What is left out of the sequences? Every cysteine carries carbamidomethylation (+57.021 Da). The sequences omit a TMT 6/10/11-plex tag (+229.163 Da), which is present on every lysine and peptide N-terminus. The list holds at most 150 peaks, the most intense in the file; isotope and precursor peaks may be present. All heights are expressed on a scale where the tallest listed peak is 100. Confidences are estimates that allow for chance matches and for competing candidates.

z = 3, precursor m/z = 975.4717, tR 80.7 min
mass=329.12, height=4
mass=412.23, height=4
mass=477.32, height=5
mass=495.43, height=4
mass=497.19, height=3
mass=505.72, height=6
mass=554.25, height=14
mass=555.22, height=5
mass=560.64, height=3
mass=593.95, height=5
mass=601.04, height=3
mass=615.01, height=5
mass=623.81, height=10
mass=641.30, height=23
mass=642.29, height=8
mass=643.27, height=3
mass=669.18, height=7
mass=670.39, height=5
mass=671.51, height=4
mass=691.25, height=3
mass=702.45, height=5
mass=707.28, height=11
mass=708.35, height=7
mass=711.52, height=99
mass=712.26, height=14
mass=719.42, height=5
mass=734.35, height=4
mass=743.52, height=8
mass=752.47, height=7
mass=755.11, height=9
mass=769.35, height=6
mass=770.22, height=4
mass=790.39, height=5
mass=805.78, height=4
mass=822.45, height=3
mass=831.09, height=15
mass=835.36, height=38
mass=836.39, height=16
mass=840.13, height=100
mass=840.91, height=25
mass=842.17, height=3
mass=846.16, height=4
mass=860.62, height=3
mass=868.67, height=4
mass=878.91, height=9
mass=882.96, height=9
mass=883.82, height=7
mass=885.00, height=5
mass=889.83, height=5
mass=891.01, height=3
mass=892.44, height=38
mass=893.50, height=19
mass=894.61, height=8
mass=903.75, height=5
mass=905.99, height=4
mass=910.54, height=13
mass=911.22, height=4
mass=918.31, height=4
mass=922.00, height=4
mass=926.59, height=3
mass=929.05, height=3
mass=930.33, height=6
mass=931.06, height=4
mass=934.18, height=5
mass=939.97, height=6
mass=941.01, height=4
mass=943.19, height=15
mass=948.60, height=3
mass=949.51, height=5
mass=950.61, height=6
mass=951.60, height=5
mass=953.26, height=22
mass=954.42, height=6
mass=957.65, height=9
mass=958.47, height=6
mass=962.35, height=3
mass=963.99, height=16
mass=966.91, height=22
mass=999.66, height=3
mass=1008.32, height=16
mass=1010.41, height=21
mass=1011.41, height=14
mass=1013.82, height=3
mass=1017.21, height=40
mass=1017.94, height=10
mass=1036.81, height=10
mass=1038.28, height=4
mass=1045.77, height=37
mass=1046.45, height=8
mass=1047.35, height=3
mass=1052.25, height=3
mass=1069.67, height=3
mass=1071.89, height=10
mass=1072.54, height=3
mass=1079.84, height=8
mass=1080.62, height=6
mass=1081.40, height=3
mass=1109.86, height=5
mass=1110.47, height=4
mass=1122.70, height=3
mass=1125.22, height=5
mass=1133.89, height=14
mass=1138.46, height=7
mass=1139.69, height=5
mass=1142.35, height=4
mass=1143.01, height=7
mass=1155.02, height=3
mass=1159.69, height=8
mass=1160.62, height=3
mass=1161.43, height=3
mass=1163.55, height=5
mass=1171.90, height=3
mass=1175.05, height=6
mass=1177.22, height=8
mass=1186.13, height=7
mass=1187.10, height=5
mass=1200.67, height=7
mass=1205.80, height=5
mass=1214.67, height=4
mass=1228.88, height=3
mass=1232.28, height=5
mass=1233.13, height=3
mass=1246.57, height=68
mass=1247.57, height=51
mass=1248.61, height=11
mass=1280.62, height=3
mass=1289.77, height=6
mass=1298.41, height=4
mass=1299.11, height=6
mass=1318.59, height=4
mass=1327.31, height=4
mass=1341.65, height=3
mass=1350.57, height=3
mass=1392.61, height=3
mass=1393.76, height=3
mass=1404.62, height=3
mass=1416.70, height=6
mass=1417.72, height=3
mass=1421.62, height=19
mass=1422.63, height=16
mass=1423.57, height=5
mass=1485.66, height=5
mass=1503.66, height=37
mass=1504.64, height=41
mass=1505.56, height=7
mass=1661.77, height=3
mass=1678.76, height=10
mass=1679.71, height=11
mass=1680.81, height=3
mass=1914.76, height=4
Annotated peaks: none made
Putative peptide: unknown
Precursor neutral mass: 2923.393 Da

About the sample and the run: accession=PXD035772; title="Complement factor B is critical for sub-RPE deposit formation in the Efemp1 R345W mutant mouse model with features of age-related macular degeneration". Species sampled: Mus musculus. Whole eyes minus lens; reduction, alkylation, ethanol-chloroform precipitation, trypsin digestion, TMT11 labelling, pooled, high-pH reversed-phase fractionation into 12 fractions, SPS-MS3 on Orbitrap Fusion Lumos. The proteins were cleaved with trypsin. Recorded with CID fragmentation (instrument: Orbitrap Fusion Lumos). The fragment scans are low resolution (about ±0.5 m/z).